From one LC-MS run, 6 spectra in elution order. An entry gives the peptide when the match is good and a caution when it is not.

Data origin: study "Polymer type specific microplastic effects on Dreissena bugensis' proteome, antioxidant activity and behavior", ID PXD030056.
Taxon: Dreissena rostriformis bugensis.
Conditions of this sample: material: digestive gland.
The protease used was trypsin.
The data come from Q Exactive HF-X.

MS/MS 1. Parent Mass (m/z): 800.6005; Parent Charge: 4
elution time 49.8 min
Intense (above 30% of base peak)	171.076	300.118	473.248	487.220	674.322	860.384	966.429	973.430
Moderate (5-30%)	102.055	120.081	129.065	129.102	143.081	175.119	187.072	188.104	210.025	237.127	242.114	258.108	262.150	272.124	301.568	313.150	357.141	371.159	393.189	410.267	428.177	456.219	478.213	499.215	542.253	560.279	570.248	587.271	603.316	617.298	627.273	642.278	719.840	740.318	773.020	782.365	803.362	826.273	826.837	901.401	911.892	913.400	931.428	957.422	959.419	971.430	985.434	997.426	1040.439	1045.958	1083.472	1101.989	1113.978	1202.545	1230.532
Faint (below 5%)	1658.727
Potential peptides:
1. AGEP(+15.99)GAAGPSGEP(+15.99)GTP(+15.99)GERGEP(+15.99)GFP(+15.99)GEGGSP(+15.99)GQR | 75%
Fragment annotation: 487.220 -> y10++; 674.322 -> y7; 973.430 -> y10; 171.076 -> P(+15.99)G internal; 966.429 -> y19++; 860.384 -> y9; 473.248 -> y4; 300.118 -> GEP(+15.99) internal; 120.081 -> imm F; 1101.989 -> y22++; 803.362 -> y8; 570.248 -> b7; 997.426 -> b12; 617.298 -> y6; 478.213 -> y10-H2O++; 242.114 -> P(+15.99)GA internal; 237.127 -> y4++; 499.215 -> b6; 272.124 -> P(+15.99)GT internal; 143.081 -> AA internal; 175.119 -> y1; 313.150 -> P(+15.99)GAA internal; 102.055 -> imm E; 560.279 -> y5; 187.072 -> GE internal; 428.177 -> b5; 1040.439 -> b23++; 1113.978 -> b24++; 258.108 -> b3; 627.273 -> b8; 456.219 -> y4-NH3; 371.159 -> b4; 357.141 -> GEP(+15.99)G internal; 542.253 -> a7; 901.401 -> y18-NH3++; 957.422 -> y19-H2O++; 129.065 -> b2

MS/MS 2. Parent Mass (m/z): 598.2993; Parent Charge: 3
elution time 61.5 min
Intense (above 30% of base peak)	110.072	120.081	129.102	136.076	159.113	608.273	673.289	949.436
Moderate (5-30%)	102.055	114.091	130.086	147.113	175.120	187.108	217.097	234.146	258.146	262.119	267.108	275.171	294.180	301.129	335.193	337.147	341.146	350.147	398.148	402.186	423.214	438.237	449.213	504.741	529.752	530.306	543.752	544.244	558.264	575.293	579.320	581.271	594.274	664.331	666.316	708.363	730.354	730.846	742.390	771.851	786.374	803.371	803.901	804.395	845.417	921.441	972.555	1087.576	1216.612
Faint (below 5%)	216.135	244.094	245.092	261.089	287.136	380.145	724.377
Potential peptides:
1. SVFNEEDGKLVHYQK | 99%
Fragment annotation: 159.113 -> a2; 120.081 -> imm F; 110.072 -> imm H; 129.102 -> y1-H2O; 136.076 -> imm Y; 147.113 -> y1; 187.108 -> b2; 130.086 -> y1-NH3; 575.293 -> y4; 730.354 -> y12++; 438.237 -> y3; 803.901 -> y13++; 258.146 -> y2-NH3; 102.055 -> imm E; 1087.576 -> y9; 972.555 -> y8; 664.331 -> y11-H2O++; 558.264 -> y4-NH3; 275.171 -> y2; 1216.612 -> y10

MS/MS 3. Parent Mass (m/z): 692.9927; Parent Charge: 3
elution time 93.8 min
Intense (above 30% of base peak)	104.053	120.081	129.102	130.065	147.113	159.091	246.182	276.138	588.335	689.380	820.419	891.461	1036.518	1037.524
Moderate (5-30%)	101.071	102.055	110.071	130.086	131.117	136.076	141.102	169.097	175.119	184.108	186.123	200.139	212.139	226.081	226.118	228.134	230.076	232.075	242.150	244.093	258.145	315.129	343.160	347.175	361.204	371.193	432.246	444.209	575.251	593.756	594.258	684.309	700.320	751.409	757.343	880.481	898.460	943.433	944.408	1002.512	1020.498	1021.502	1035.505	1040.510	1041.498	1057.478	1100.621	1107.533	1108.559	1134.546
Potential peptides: no peptide assigned

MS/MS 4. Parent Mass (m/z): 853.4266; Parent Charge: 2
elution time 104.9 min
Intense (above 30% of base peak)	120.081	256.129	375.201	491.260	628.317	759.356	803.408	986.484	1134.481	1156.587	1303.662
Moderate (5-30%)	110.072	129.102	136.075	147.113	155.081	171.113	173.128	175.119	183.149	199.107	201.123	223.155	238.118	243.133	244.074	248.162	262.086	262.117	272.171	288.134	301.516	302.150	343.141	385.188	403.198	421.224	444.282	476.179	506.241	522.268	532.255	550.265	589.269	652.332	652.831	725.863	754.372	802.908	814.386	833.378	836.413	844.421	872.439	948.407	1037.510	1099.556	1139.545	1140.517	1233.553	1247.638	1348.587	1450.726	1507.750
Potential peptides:
1. TPGFFGINLMHGSATR | 99%
Fragment annotation: 1156.587 -> y11; 1303.662 -> y12; 986.484 -> y9; 628.317 -> y6; 120.081 -> imm F; 375.201 -> a4; 759.356 -> y7; 491.260 -> y5; 256.129 -> b3; 803.408 -> y15++ 13C; 802.908 -> y15++; 171.113 -> a2; 1507.750 -> y14; 199.107 -> b2; 175.119 -> y1; 403.198 -> b4; 872.439 -> y8; 302.150 -> PGF internal; 1099.556 -> y10; 652.831 -> y12++ 13C; 155.081 -> PG internal; 238.118 -> b3-H2O; 532.255 -> b5-H2O; 652.332 -> y12++; 110.072 -> imm H; 844.421 -> precursor-H2O++; 522.268 -> a5; 754.372 -> y14++; 385.188 -> b4-H2O; 1450.726 -> y13; 725.863 -> y13++; 506.241 -> PGFFG internal; 550.265 -> b5; 589.269 -> b6-H2O

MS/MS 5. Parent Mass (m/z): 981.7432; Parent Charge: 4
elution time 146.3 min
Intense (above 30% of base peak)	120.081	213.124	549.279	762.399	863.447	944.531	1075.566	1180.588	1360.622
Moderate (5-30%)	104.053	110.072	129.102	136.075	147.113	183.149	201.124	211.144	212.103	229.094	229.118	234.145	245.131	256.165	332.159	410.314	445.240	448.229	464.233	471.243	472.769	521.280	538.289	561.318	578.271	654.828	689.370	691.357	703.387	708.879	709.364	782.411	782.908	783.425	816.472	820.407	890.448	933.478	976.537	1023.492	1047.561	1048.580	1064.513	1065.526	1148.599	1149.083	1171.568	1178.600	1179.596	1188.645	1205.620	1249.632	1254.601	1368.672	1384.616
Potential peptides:
1. AAIPNHVIQMLNNFPSNLHPM(+15.99)SQFSAAITALNTESK with an M+1 precursor | 75%
2. AAIPNHVIQMLN(+0.98)NFPSNLHPM(+15.99)SQFSAAITALNTESK | 5%
Fragment annotation for the first candidate: 863.447 -> y8; 1180.588 -> y22++; 120.081 -> imm F; 944.531 -> b9; 549.279 -> PSNLH internal; 762.399 -> y7; 1075.566 -> b10; 1047.561 -> y10; 691.357 -> y6; 976.537 -> y9; 816.472 -> b8; 578.271 -> y5; 782.908 -> b14++ 13C; 782.411 -> b14++; 703.387 -> b7; 464.233 -> y4; 708.879 -> b13++; 1178.600 -> b21++; 448.229 -> PNHV internal; 229.094 -> NN internal; 538.289 -> b10++; 129.102 -> y1-H2O; 332.159 -> FPS internal; 689.370 -> PNHVIQ internal; 1205.620 -> y12; 256.165 -> b3; 234.145 -> y2; 1188.645 -> b11; 104.053 -> imm M; 1171.568 -> y22-H2O++; 472.769 -> b9++; 211.144 -> IP internal; 561.318 -> PNHVI internal; 245.131 -> ML internal; 212.103 -> PN internal; 183.149 -> IP-CO internal; 110.072 -> imm H; 147.113 -> y1

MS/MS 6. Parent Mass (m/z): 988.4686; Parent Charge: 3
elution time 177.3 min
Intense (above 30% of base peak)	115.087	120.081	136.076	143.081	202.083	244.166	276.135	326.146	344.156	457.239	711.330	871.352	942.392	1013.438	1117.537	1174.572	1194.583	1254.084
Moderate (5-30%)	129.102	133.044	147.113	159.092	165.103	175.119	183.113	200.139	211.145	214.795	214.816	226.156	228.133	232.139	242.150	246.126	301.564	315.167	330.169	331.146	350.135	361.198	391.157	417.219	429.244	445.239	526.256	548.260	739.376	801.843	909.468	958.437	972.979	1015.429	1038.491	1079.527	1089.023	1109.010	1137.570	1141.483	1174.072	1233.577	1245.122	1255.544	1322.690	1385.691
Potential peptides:
1. (+43.01)-VSNIC(+57.02)LGTMTFGTTDKGPMGLFFSNPK | 85%
Fragment annotation: 120.081 -> imm F; 143.081 -> b1; 1117.537 -> y21++; 344.156 -> b3; 202.083 -> SN internal; 244.166 -> y2; 115.087 -> a1; 1254.084 -> y23++; 326.146 -> b3-H2O; 457.239 -> b4; 1194.583 -> y11; 1174.572 -> y22++ 13C; 129.102 -> y1-H2O; 972.979 -> y18++; 445.239 -> y4; 315.167 -> SNI internal; 228.133 -> NI internal; 739.376 -> y6; 200.139 -> NI-CO internal; 1038.491 -> y19++; 147.113 -> y1; 1137.570 -> y10; 1322.690 -> y12; 1109.010 -> y21-NH3++; 1174.072 -> y22++; 1089.023 -> y20++; 429.244 -> a4; 133.044 -> imm C(cam); 226.156 -> y2-H2O